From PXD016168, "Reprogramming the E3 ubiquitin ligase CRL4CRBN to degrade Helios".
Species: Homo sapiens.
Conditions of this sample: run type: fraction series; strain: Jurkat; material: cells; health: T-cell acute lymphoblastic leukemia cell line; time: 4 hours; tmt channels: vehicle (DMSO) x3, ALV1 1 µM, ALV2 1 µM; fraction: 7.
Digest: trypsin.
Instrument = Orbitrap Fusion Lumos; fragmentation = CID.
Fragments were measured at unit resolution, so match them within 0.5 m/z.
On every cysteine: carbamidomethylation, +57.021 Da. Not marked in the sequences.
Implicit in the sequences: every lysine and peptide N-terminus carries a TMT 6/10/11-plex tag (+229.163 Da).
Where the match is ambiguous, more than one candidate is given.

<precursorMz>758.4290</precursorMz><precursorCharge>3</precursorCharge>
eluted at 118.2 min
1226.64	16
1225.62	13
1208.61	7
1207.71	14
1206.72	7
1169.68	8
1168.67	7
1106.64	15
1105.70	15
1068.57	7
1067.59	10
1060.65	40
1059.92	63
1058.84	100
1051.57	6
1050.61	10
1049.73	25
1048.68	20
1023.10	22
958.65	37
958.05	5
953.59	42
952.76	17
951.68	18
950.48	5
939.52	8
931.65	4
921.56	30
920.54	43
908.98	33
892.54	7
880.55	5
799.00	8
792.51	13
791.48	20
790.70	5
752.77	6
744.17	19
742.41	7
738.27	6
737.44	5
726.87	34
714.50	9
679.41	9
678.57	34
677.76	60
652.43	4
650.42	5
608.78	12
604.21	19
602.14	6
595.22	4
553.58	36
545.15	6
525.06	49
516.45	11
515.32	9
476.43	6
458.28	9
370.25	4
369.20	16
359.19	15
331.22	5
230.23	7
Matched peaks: {"y3": 369.20, "y6": 951.68, "y6^2": 476.43, "y7": 1048.68, "y7^2": 525.06, "y8": 1105.70, "y8^2": 553.58, "y9": 1206.72, "y10^2": 677.76, "y14^2": 908.98, "y15^2": 958.05, "b1": 359.19, "b2": 458.28, "b3": 515.32, "b5": 791.48, "b6": 920.54, "b7": 1067.59, "b8": 1168.67, "b9": 1225.62, "b9-H2O": 1207.71, "a1": 331.22, "a4": 650.42, "a6": 892.54, "y9^2 or b9-H2O^2": 604.21, "precursor-H2O^3": 752.77, "y3+i": 370.25, "b5+i": 792.51, "b6+i": 921.56, "b7+i": 1068.57, "b9-H2O+i": 1208.61}
First choice: EVGYLEFTGPPQKPPR (secure, 99%)
Modified residues: only the fixed ones; Chemical formula: C100[13C]8H167N23[15N]2O28; Calculated mass: 2272.2621 Da; Precursor mass error: +1.3 ppm; Explained intensity: 45%; Bond coverage: 10 of 15; From protein: Protein-tyrosine kinase 2-beta (PTK2B, Q14289); Location: 846-861; Precursor neutral mass: 2272.265 Da